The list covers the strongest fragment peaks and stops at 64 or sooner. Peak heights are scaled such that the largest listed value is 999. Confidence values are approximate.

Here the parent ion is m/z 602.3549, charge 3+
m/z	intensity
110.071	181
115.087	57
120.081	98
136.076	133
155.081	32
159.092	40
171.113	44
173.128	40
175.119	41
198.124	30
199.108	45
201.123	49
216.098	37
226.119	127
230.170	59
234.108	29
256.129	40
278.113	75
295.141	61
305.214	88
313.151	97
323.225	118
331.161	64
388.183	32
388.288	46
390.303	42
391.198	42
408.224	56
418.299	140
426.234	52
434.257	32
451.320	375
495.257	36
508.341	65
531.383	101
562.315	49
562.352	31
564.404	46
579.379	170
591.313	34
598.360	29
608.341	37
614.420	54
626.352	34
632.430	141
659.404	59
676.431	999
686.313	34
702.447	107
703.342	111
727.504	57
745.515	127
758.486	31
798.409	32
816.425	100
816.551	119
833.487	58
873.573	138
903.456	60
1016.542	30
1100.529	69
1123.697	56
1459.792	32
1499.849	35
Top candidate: LSPQSIYNLLPQK[TMTpro]
Match probability: 99%
Molecular formula: C77[13C]7H138N18[15N]2O23; Theoretical neutral mass: 1804.0419 Da; Mass error: +0.5 ppm; Intensity explained: 47%; Backbone bonds with an ion: 8 of 12; Order taken from the database: L1-S2, P3-Q4, S5-I6, Y7-N8
Peak annotations: Y immonium 136.076, a2 173.128, b2 201.123, SPQ-H2O internal 295.141, tag ion 305.214, SPQ internal 313.151, IYN internal 391.198, b4-H2O 408.224, b4 426.234, y1 451.320, b5-H2O 495.257, y2-NH3 562.352, y2 579.379, a6 598.360, b6-H2O 608.341, b6 626.352, y3-NH3 659.404, y3 676.431, PQSIYN internal 703.342, b8 903.456, b9 1016.542

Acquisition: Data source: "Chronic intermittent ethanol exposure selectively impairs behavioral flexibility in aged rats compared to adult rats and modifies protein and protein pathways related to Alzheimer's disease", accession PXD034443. Source species: Rattus norvegicus. Proteins were subjected to digestion with trypsin. Instrument: Q Exactive HF.